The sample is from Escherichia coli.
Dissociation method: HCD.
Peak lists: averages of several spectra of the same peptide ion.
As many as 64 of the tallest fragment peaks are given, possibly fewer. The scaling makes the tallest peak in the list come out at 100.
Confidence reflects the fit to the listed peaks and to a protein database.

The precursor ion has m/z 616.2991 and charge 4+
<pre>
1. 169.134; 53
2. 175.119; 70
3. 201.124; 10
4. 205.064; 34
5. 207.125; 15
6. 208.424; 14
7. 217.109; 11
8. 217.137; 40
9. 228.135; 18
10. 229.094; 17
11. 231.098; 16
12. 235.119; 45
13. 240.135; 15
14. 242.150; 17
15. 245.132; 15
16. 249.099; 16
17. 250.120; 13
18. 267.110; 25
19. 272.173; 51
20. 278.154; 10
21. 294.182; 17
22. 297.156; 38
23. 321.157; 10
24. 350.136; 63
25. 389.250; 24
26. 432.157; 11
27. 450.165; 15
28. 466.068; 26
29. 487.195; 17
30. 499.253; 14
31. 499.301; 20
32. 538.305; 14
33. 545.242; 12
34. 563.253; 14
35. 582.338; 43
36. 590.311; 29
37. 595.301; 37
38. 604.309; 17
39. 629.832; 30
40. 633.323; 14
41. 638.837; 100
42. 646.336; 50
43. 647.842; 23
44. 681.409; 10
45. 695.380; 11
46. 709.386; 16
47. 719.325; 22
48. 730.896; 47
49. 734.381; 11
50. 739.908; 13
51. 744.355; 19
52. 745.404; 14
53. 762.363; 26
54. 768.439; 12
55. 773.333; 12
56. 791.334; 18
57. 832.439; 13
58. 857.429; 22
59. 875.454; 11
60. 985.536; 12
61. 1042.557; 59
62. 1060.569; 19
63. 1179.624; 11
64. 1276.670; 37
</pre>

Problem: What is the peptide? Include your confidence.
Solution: M[Oxidation]GSTGIGNGIAIPH[Phospho]GKLEEDTLR
Certainty: 99%

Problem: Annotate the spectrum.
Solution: 175.119 is y(1); 205.064 is b(2); 228.135 is internal GIG; 229.094 is internal GNG; 242.150 is internal GIA; 389.250 is y(3); 432.157 is b(5)-18; 450.165 is b(5); 499.253 is b(6)-64; 545.242 is b(6)-18; 563.253 is b(6); 633.323 is y(5); 762.363 is y(6); 773.333 is b(9)-18; 791.334 is b(9); 857.429 is y(7)-18; 875.454 is y(7); 985.536 is y(8)-18; 1042.557 is y(9)-18; 1060.569 is y(9)

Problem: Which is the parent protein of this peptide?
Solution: Nitrogen regulatory protein (ptsN, P69829), residues 60 to 82.